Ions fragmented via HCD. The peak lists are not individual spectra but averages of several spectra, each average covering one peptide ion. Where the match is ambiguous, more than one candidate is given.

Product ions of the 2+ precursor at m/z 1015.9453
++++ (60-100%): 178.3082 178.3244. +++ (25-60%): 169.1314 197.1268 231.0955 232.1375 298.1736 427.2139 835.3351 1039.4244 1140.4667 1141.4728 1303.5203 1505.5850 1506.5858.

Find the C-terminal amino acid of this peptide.
R = arginine.

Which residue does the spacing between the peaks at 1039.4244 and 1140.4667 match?
The gap comes to 101.0423. The residue that fits is threonine (T), residue mass 101.0477.

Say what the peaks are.
232.1375 y2 +GR
835.3351 y7
1039.4244 y9 +GF
1140.4667 y10 +T
1303.5203 y11 +Y
1505.5850 y13 +SD
197.1268 b2 +PV
298.1736 b3 +T
427.2139 b4 +E
169.1314 a2
231.0955 internal TE
1141.4728 y10 isotope
1506.5858 y13 isotope

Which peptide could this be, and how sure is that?
PVTEVSDYTGFPEMMDGR, probability 0.99